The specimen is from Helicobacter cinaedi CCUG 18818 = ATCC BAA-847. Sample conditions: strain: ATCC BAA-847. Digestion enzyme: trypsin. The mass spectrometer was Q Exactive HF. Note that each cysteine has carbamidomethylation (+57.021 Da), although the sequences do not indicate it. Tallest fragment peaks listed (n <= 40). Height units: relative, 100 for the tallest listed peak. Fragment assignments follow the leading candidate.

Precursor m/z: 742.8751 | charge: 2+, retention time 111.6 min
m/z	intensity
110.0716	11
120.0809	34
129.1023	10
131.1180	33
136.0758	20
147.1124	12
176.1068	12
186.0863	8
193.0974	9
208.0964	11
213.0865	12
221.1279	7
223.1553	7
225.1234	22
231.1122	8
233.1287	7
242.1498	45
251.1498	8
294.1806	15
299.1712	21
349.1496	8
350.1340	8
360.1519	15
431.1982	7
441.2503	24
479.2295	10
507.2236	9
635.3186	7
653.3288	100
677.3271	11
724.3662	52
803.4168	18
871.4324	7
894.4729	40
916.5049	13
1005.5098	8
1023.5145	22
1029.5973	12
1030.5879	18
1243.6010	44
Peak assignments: y1 +K = 147.11, y2 +F = 294.18, y3 +F = 441.25, y5 +PD = 653.33, y6 +A = 724.37, y8 +GI = 894.47, y9 +E = 1023.51, y11 +GY = 1243.60, b2 +IQ = 242.15, b3 +G = 299.17, y1-H2O = 129.10, y5-H2O = 635.32, y9-H2O = 1005.51, y12-H2O^2 = 677.33, b2-NH3 = 225.12, int. QG = 186.09, int. PD = 213.09, int. QGY = 349.15, int. GYE = 350.13, int. PDFF = 507.22, imm F = 120.08, imm Y = 136.08
Best hit: IQGYEGIAPDFFK, probability 99%
Modifications: none; Chemical formula: C71H101N15O20; Calculated mass: 1483.7347 Da; Share of listed intensity explained: 71%; Backbone bonds with an ion: 9 of 12; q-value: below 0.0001; Species: Helicobacter cinaedi; Stretches of unproven order: I1-Q2, G6-I7, P9-D10